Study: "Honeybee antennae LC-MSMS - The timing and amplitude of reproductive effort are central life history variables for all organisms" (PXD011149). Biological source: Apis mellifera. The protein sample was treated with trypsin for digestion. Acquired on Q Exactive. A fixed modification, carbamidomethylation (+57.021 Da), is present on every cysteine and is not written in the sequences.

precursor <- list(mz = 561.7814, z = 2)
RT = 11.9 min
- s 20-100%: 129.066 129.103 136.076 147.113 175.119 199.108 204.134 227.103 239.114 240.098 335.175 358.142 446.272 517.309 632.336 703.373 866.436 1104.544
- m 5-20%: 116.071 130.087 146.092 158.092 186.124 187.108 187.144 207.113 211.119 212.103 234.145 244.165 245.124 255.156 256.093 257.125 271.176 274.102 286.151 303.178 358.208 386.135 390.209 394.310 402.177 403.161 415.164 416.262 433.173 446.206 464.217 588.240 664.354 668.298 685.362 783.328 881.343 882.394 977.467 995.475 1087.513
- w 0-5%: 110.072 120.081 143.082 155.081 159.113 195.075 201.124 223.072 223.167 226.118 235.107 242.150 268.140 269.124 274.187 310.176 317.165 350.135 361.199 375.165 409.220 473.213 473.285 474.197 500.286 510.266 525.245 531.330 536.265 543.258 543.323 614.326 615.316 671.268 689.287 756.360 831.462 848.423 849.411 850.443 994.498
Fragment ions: 175.12 (y1), 303.18 (y2), 416.26 (y3), 517.31 (y4), 632.34 (y5), 703.37 (y6), 866.44 (y7), 994.50 (y8), 257.13 (b2), 158.09 (y1-NH3), 286.15 (y2-NH3), 500.29 (y4-NH3), 614.33 (y5-H2O), 685.36 (y6-H2O), 848.42 (y7-H2O), 849.41 (y7-NH3), 977.47 (y8-NH3), 239.11 (b2-H2O), 240.10 (b2-NH3), 402.18 (b3-H2O), 403.16 (b3-NH3), 473.21 (b4-H2O), 474.20 (b4-NH3), 588.24 (b5-H2O), 689.29 (b6-H2O), 207.11 (internal-YA-CO), 235.11 (internal-YA), 242.15 (internal-IQ), 350.14 (internal-YAD), 136.08 (immonium Y)
ID: QQYADTIQR (confidence 0.99)
Modifications: none | Monoisotopic mass: 1121.5465 Da | Intensity explained: 44% | Bond coverage: 8 of 8 | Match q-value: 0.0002 | Source protein: Vinculin (LOC552082, A0A7M7MVH9) | Residues: 594-602 | Species: Apis mellifera | Precursor neutral mass: 1121.548 Da | Order taken from the database: none